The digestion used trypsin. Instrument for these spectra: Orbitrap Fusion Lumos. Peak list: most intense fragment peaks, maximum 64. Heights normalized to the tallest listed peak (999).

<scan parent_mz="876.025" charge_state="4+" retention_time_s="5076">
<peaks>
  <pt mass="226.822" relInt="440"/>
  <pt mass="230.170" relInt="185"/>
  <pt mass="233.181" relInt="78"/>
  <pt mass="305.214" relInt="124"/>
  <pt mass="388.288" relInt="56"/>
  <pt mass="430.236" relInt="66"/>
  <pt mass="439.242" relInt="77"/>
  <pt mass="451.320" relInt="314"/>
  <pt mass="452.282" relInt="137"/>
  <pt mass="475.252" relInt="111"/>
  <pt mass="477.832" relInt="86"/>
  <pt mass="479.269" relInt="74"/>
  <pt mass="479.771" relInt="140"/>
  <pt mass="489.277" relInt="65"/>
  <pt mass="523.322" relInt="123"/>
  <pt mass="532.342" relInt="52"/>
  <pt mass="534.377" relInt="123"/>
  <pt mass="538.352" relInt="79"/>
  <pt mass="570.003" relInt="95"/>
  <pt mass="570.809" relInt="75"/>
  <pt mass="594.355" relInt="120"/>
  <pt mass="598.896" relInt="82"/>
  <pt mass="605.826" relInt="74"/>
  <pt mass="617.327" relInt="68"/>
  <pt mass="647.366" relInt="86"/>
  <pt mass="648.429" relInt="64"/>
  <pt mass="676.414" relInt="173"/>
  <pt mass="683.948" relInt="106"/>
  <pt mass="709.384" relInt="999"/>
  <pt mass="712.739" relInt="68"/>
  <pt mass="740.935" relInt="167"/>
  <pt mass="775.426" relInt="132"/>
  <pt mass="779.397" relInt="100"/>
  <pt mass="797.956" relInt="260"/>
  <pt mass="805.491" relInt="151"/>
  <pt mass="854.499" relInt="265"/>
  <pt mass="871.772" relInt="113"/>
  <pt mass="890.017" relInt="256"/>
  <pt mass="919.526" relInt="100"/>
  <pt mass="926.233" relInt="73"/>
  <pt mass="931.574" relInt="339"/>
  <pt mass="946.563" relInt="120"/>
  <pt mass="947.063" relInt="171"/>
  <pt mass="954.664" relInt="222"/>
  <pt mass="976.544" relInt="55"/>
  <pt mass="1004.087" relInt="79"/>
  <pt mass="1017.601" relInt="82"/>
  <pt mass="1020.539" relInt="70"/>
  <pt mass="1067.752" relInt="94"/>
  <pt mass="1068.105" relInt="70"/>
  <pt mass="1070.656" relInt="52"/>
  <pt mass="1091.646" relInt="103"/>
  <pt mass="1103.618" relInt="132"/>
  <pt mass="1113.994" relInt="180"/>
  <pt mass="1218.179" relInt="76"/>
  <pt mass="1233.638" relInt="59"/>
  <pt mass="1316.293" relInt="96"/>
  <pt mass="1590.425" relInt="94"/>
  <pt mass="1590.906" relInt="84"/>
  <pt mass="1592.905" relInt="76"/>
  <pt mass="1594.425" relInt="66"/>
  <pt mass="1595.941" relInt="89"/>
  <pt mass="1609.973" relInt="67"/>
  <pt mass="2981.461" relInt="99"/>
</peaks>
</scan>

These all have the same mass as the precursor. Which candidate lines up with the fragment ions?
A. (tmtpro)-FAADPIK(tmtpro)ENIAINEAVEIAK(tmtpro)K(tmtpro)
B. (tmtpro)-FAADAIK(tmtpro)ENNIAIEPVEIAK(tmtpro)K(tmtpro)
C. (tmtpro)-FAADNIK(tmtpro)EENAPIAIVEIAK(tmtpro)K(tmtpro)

A, peptide (tmtpro)-FAADPIK(tmtpro)ENIAINEAVEIAK(tmtpro)K(tmtpro).

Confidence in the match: 99%
Assigned peaks:
451.320 y1
954.664 y3
477.832 y3(2+)
1067.752 y4
534.377 y4(2+)
598.896 y5(2+)
648.429 y6(2+)
683.948 y7(2+)
1609.973 y9
805.491 y9(2+)
931.574 y17(3+)
452.282 b1
523.322 b2
594.355 b3
709.384 b4
919.526 b6
676.414 b7(2+)
740.935 b8(2+)
797.956 b9(2+)
854.499 b10(2+)
890.017 b11(2+)
946.563 b12(2+)
1068.105 b14(2+)
1103.618 b15(2+)
1017.601 b20(3+)
871.772 precursor-NH3(4+)
305.214 cleaved tag
947.063 b12(2+) iso1